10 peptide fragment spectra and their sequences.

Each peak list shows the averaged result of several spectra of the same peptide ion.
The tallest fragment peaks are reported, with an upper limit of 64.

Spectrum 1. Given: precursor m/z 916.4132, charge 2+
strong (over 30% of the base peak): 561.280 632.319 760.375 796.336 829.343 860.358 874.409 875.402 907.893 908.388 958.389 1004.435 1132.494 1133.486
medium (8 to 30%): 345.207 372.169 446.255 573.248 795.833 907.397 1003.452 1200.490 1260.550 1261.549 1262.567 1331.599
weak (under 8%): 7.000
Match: LEEEAQEENGAADTTPK
Certainty: 0.99
Modifications: none
Theoretical neutral mass: 1830.8119 Da
Matched intensity: 76%
Backbone bonds with an ion: 11 of 16
What each peak is: 345.207 = y3 | 372.169 = b3 | 446.255 = y4 | 561.280 = y5 | 632.319 = y6 | 760.375 = y8 | 829.343 = b7 | 874.409 = y9 | 907.397 = p-H2O^2 | 907.893 = p-NH3^2 | 908.388 = p-NH3^2 M+1 | 958.389 = b8 | 1003.452 = y10 | 1132.494 = y11 | 1133.486 = y11 M+1 | 1200.490 = b11 | 1260.550 = y12 | 1261.549 = y12 M+1 | 1262.567 = y12 M+2 | 1331.599 = y13

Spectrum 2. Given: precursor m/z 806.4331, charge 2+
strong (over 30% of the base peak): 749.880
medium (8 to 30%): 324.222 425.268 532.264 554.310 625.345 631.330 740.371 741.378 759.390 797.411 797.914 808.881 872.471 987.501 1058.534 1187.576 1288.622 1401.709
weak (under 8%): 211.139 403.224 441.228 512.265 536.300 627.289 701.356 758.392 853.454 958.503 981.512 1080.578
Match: IPLTEADLQVELDR
Certainty: 0.99
Modifications: none
Theoretical neutral mass: 1610.8516 Da
Matched intensity: 96%
Backbone bonds with an ion: 11 of 13
What each peak is: 211.139 = b2 | 324.222 = b3 | 403.224 = y3 | 425.268 = b4 | 441.228 = PLTE internal | 512.265 = PLTEA internal | 532.264 = y4 | 536.300 = b5-H2O | 554.310 = b5 | 625.345 = b6 | 627.289 = PLTEAD internal | 631.330 = y5 | 701.356 = y12^2 | 740.371 = b7 | 741.378 = y6-H2O | 749.880 = y13^2 | 759.390 = y6 | 797.411 = p-H2O^2 | 797.914 = p-NH3^2 | 853.454 = b8 | 872.471 = y7 | 981.512 = b9 | 987.501 = y8 | 1058.534 = y9 | 1080.578 = b10 | 1187.576 = y10 | 1288.622 = y11 | 1401.709 = y12

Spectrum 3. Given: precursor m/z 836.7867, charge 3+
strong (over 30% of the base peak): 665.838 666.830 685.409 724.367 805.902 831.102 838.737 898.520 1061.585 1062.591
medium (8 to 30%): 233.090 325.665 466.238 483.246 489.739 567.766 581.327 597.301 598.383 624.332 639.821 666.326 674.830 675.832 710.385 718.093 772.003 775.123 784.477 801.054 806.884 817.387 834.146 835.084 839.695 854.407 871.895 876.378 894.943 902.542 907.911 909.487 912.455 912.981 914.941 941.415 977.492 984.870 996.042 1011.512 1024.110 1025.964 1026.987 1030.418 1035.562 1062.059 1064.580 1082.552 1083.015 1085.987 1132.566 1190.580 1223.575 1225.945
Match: ITGDPSVHNGVISAVYNVSPVALAK
Certainty: 0.90
Modifications: none
Theoretical neutral mass: 2507.3384 Da
Matched intensity: 45%
Backbone bonds with an ion: 8 of 24
What each peak is: 489.739 = b10^2 | 598.383 = y6 | 665.838 = b14-H2O^2 | 666.326 = b14-NH3^2 | 666.830 = b14-NH3^2 M+1 | 674.830 = b14^2 | 685.409 = y7 | 724.367 = b15^2 | 784.477 = y8 | 805.902 = b16^2 | 831.102 = p-NH3^3 | 854.407 = b17-NH3^2 | 898.520 = y9 | 912.455 = b18^2 | 1061.585 = y10 | 1062.591 = y10 M+1 | 1190.580 = b12

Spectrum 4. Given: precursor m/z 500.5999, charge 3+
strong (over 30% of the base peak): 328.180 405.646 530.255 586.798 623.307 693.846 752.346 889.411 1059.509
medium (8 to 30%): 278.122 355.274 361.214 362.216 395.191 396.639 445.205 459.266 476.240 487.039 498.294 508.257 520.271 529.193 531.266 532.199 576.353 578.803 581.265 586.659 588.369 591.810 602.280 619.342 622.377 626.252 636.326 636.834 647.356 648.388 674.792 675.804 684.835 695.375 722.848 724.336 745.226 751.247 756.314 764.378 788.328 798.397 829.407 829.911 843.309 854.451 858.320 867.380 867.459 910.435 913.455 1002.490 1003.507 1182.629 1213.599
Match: LDVLGLHEFDSVR
Certainty: 0.99
Modifications: none
Theoretical neutral mass: 1498.7780 Da
Matched intensity: 51%
Backbone bonds with an ion: 10 of 12
What each peak is: 328.180 = b3 | 361.214 = y3 | 445.205 = y7^2 | 476.240 = y4 | 529.193 = HEFD internal | 530.255 = y9^2 | 586.798 = y10^2 | 623.307 = y5 | 636.326 = y11^2 | 636.834 = y11^2 M+1 | 684.835 = y12-H2O^2 | 693.846 = y12^2 | 752.346 = y6 | 889.411 = y7 | 1002.490 = y8 | 1003.507 = y8 M+1 | 1059.509 = y9

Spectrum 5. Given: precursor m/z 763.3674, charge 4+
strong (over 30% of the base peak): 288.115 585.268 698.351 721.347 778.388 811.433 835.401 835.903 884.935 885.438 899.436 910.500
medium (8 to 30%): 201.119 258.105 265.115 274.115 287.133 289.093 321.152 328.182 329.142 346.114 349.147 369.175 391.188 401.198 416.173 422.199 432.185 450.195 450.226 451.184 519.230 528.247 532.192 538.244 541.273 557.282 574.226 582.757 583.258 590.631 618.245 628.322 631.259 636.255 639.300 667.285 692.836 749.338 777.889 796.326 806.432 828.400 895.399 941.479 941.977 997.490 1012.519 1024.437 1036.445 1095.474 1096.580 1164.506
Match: KIEDAVDGAISWLDSNQLAEVEEFEDK
Certainty: 0.90
Modifications: none
Theoretical neutral mass: 3049.4404 Da
Matched intensity: 12%
Backbone bonds with an ion: 10 of 26
What each peak is: 450.226 = b9^2 | 538.244 = y4 | 541.273 = b11-H2O^2 | 557.282 = b5 | 667.285 = y5 | 796.326 = y6 | 828.400 = b8 | 895.399 = y7 | 899.436 = b9 | 1012.519 = b10 | 1024.437 = y8 | 1095.474 = y9

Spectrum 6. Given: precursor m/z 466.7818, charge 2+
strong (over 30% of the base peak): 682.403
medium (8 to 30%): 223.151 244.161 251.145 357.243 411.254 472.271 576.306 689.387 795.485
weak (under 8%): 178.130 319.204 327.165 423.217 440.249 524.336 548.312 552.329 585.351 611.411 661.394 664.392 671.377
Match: HLPIDLPK
Certainty: 0.99
Modifications: none
Theoretical neutral mass: 931.5491 Da
Matched intensity: 84%
Backbone bonds with an ion: 6 of 7
What each peak is: 223.151 = a2 | 244.161 = y2 | 251.145 = b2 | 357.243 = y3 | 472.271 = y4 | 548.312 = a5 | 576.306 = b5 | 585.351 = y5 | 661.394 = a6 | 664.392 = y6-H2O | 671.377 = b6-H2O | 682.403 = y6 | 689.387 = b6 | 795.485 = y7

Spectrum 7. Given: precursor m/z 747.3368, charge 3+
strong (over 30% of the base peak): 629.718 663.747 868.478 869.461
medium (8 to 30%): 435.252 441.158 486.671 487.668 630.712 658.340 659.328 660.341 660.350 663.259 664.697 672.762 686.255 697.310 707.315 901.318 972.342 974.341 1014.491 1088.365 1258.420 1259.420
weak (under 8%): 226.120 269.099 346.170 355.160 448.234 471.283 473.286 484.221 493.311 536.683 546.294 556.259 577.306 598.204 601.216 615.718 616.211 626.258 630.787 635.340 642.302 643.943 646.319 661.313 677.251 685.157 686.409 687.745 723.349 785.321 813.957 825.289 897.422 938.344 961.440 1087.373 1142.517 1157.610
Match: HMIEDDC[+57.0215]ADNGIPLPNVN[+0.9840]SK
Certainty: 0.85
Alternative assignments: HMIEDDC[+57.0215]ADNGIPLPN[+0.9840]VNSK (prob. 0.10)
These differ only in where the modification sits.
Modifications: carbamidomethylation on C7 and deamidation on N18
Theoretical neutral mass: 2238.9885 Da
Matched intensity: 41%
Backbone bonds with an ion: 10 of 19
What each peak is for the leading candidate: 269.099 = b2 | 435.252 = y8^2 | 448.234 = y4 | 486.671 = b8^2 | 577.306 = y11^2 | 601.216 = b10^2 | 626.258 = b5 | 629.718 = b11^2 | 642.302 = y6-NH3 | 659.328 = y6 | 661.313 = y13-H2O^2 | 677.251 = b12-H2O^2 | 686.255 = b12^2 | 869.461 = y8 | 901.318 = b7 | 972.342 = b8 | 1087.373 = b9 | 1258.420 = b11

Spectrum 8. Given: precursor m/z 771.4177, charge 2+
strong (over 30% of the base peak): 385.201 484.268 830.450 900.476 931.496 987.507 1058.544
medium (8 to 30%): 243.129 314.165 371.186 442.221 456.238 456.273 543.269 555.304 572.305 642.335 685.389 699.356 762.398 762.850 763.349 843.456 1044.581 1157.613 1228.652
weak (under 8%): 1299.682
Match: LEAAVASGASLASAAPR
Certainty: 0.99
Modifications: none
Theoretical neutral mass: 1540.8209 Da
Matched intensity: 77%
Backbone bonds with an ion: 9 of 16
What each peak is: 243.129 = b2 | 314.165 = b3 | 371.186 = EAAV internal | 385.201 = b4 | 456.273 = a5 | 484.268 = b5 | 555.304 = b6 | 572.305 = y6 | 642.335 = b7 | 685.389 = y7 | 699.356 = b8 | 762.398 = p-H2O^2 | 843.456 = y9 | 900.476 = y10 | 987.507 = y11 | 1058.544 = y12 | 1157.613 = y13 | 1228.652 = y14 | 1299.682 = y15

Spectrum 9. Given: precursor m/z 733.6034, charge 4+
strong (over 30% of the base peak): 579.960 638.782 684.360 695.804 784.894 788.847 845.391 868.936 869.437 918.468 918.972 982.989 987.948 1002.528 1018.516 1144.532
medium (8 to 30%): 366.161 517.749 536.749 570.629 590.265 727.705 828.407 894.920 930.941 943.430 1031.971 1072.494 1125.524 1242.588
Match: IAIANSNWSDAVLWNPHLQMEAC[+57.0215]YK
Certainty: 0.90
Modifications: carbamidomethylation on C23
Theoretical neutral mass: 2930.3844 Da
Matched intensity: 34%
Backbone bonds with an ion: 9 of 24
What each peak is: 590.265 = y9^2 | 638.782 = y10^2 | 684.360 = b7 | 695.804 = y11^2 | 788.847 = y12^2 | 845.391 = y13^2 | 894.920 = y14^2 | 987.948 = y16^2 | 1072.494 = b10 | 1125.524 = b11-H2O | 1242.588 = b12

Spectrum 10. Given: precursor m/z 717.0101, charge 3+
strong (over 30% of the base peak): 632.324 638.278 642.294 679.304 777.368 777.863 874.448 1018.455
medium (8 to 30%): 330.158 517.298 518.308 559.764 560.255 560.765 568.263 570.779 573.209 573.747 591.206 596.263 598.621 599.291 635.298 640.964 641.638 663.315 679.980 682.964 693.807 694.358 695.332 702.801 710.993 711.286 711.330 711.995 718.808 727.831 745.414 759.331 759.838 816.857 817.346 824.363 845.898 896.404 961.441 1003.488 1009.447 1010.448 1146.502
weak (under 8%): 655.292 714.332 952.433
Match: IDETHVEQGHEELDAASLR
Certainty: 0.99
Modifications: none
Theoretical neutral mass: 2148.0083 Da
Matched intensity: 69%
Backbone bonds with an ion: 14 of 18
What each peak is: 330.158 = a3 | 517.298 = y5 | 518.308 = y5 M+1 | 568.263 = a5 | 570.779 = y10^2 | 573.747 = b10^2 | 596.263 = b5 | 599.291 = y11^2 | 632.324 = y6 | 638.278 = b11^2 | 640.964 = y17^3 | 663.315 = y12^2 | 679.304 = y18^3 | 693.807 = b12-H2O^2 | 695.332 = b6 | 702.801 = b12^2 | 710.993 = p-H2O^3 | 711.330 = p-NH3^3 | 718.808 = y13-H2O^2 | 727.831 = y13^2 | 745.414 = y7 | 759.331 = b13^2 | 759.838 = b13^2 M+1 | 777.368 = y14^2 | 777.863 = y14^2 M+1 | 816.857 = b14^2 | 817.346 = b14^2 M+1 | 824.363 = b7 | 845.898 = y15^2 | 874.448 = y8 | 896.404 = y16^2 | 952.433 = b8 | 1003.488 = y9 | 1009.447 = b9 | 1018.455 = y18^2 | 1146.502 = b10

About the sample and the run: Taxonomy: Zea mays. The experiment used CID for fragmentation.